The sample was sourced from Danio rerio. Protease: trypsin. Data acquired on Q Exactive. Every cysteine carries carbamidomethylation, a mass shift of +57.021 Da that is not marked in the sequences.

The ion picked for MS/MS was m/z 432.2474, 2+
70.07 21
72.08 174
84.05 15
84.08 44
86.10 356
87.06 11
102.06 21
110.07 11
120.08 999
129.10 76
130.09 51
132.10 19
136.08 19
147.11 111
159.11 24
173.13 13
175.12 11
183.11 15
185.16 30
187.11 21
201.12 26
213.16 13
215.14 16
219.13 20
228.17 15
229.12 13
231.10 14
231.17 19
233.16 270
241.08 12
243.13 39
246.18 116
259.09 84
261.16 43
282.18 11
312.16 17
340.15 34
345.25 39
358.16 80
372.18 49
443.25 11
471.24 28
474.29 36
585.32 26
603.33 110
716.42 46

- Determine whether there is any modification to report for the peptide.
  No, nothing to report.

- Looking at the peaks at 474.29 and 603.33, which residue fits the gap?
  The gap amounts to 129.04; the matching residue is glutamate (E) at residue mass 129.04.

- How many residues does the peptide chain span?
  The peptide is 7 residues long.

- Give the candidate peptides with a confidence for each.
  FLEEVVK
Conf.: firm, 99%

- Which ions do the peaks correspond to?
  72.08  Imm-V
84.05  Imm-E-H2O
84.08  Imm-K-NH3
86.10  Imm-L/I
102.06  Imm-E
120.08  Imm-F
129.10  y1-H2O
130.09  y1-NH3
147.11  y1
201.12  internal EV-CO
215.14  internal LE-CO
228.17  y2-H2O
229.12  internal EV
231.10  internal EE-CO
233.16  a2
241.08  internal EE-H2O
243.13  internal LE
246.18  y2
259.09  internal EE
261.16  b2
340.15  internal EEV-H2O
345.25  y3
358.16  internal EEV
372.18  internal LEE
471.24  internal LEEV
474.29  y4
585.32  y5-H2O
603.33  y5
716.42  y6

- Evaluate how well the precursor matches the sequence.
  The error is +0.3 ppm relative to the theoretical m/z of 432.2473.

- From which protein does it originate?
  4-trimethylaminobutyraldehyde dehydrogenase A (aldh9a1a, Q7ZVB2), residues 318 to 324; number of other genes with the same peptide: 1.

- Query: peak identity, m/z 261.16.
  What appears at m/z 261.16 is b2, namely the first 2 residues (FL), charge 1+.

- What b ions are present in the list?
  b2.